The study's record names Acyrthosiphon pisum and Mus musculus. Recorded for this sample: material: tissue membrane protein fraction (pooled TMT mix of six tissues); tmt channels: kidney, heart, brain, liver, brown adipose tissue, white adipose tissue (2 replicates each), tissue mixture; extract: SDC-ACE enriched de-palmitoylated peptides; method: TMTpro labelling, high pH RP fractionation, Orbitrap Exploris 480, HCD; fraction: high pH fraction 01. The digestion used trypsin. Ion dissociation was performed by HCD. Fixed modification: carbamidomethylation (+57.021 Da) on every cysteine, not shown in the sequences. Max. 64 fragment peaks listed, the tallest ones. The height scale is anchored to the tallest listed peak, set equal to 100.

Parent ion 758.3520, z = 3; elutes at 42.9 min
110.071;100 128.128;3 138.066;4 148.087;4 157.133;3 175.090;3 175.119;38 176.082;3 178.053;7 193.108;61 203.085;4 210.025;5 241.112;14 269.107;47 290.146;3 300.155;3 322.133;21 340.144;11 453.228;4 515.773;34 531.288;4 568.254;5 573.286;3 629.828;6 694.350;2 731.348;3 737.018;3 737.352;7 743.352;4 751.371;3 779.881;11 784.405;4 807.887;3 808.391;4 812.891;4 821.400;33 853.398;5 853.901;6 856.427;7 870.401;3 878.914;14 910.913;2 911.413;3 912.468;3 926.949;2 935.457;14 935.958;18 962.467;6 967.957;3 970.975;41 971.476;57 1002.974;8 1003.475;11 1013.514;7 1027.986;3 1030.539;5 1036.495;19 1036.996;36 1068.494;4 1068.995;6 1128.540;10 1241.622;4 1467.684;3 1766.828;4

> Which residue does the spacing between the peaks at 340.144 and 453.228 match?
The residue matching the gap of 113.084 is leucine or isoleucine (L/I), residue mass 113.084.

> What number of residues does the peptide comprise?
19 amino acid residues.

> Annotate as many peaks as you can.
y1 +R = 175.119 | y2 +D = 290.146 | y4 +QI = 531.288 | y8 = 1030.539 | y8++ = 515.773 | y9++ +D = 573.286 | y10++ +I = 629.828 | y11++ +E = 694.350 | y12++ +N = 751.371 | y13++ +G = 779.881 | y14++ +M[Oxidation] = 853.398 | y15++ +D = 910.913 | y17++ +AL = 1002.974 | y18++ +M = 1068.494 | b2 +HM = 269.107 | b3 +A = 340.144 | b4 +L = 453.228 | b5 +D = 568.254 | y6-NH3 = 784.405 | y7-NH3 = 912.468 | y8-NH3 = 1013.514 | y9-NH3 = 1128.540 | y10-NH3 = 1241.622 | y14-CH4SO++ = 821.400 | y15-CH4SO++ = 878.914 | y17-CH4SO++ = 970.975 | y18-CH4SO++ = 1036.495 | b3-H2O = 322.133 | a2 = 241.112 | prec-CH4SO+++ = 737.018 | MA-CO internal = 175.090 | MA internal = 203.085 | ALD internal = 300.155 | immonium H = 110.071 | prec-CH4SO+++ iso1 = 737.352 | y14++ iso1 = 853.901 | y15++ iso1 = 911.413 | y17-CH4SO++ iso1 = 971.476 | y17++ iso1 = 1003.475 | y18-CH4SO++ iso1 = 1036.996 | y18++ iso1 = 1068.995

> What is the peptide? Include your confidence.
HMALDM[Oxidation]GNEIDTQNRQIDR (prob. 0.99)